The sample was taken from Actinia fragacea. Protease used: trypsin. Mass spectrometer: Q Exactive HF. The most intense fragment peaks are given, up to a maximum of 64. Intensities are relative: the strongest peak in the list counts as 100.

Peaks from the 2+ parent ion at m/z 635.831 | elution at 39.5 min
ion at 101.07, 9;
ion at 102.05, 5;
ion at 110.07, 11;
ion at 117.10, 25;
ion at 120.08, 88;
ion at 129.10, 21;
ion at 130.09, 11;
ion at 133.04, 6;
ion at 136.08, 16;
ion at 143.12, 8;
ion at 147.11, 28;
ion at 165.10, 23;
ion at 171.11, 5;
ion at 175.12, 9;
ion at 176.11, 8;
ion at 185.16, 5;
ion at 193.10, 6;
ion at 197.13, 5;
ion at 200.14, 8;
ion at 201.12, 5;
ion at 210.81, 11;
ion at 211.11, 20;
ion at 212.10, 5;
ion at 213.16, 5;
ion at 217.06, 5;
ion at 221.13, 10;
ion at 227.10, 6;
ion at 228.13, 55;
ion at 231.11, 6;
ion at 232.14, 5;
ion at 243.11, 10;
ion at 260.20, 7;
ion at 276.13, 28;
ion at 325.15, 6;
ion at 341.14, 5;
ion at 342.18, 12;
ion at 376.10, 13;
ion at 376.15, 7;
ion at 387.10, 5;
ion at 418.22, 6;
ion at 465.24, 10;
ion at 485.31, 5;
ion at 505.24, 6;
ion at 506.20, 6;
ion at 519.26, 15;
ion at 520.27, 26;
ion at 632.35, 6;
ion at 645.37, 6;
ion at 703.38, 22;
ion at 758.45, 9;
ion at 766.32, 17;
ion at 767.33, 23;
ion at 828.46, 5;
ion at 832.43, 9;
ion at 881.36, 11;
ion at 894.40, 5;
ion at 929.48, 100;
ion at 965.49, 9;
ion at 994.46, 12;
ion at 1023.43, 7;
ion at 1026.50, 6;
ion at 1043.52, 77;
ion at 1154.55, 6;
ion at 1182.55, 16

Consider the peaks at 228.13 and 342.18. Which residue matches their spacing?
The step is 114.05; asparagine (N) has residue mass 114.04 and matches it.

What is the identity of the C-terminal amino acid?
Arginine (R).

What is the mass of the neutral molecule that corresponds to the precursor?
Applying (m/z − 1.00728) × 2 yields 1269.647 Da.

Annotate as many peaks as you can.
929.48 y8, 1043.52 y9, 228.13 b2, 703.38 y6, 211.11 b2-NH3, 519.26 y4, 342.18 b3, 465.24 y8(2+), 832.43 y7, 101.07 immonium Q, 175.12 y1, 200.14 a2, 325.15 b3-NH3, 632.35 y5, 1154.55 y10-NH3, 1026.50 y9-NH3, 418.22 y3, 102.05 immonium E, 341.14 NPE internal, 232.14 y2

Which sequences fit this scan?
VQNPEALTWGR
Estimated probability: 99%
Alternative assignments: none in contention

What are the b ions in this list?
b2 and b3.

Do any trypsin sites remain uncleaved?
None.

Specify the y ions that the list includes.
y1, y2, y3, y4, y5, y6, y7, y8 and y9.

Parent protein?
Xaa-Pro aminopeptidase 1-like isoform X1 (LOC116296816, A0A6P8I7U4, Actinia tenebrosa), residues 503 to 513.